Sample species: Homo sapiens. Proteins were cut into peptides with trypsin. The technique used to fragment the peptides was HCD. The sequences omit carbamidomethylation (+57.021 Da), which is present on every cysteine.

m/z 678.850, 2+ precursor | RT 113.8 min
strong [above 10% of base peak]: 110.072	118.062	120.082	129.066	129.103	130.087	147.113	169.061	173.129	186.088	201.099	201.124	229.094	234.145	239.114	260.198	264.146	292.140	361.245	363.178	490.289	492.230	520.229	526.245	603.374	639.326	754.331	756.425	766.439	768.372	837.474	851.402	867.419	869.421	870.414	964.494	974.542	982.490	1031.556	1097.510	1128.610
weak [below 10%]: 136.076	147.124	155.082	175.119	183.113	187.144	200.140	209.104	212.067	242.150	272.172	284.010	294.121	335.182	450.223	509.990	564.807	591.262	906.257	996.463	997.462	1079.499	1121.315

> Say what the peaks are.
110.07 (imm H); 129.10 (y1-H2O+); 130.09 (y1-NH3+); 136.08 (imm Y); 147.11 (y1+); 155.08 (int PG); 201.10 (a2+); 209.10 (int HA); 212.07 (b2-NH3+); 229.09 (b2+); 260.20 (y2+); 292.14 (int PGH); 361.25 (y3+); 363.18 (int PGHA); 490.29 (y4+); 492.23 (a5+); 520.23 (b5+); 526.25 (int PGHAY); 564.81 (y10++); 591.26 (b6+); 603.37 (y5+); 639.33 (int PGHAYL); 754.33 (b7+); 766.44 (y6+); 837.47 (y7+); 867.42 (b8+); 974.54 (y8+); 996.46 (b9+); 997.46 (b9+ 13C); 1031.56 (y9+); 1079.50 (b10-H2O+); 1097.51 (b10+); 1128.61 (y10+)

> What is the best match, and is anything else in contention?
(+43.01)-GQPGHAYLETLK
ID confidence: 99%

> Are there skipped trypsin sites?
No site was missed.

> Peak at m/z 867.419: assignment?
The ion at m/z 867.419 is b8+, corresponding to the first 8 residues (GQPGHAYL), charge 1+.

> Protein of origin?
Utrophin (UTRN, P46939), residues 906 to 917.

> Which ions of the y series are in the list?
y1, y2, y3, y4, y5, y6, y7, y8, y9 and y10.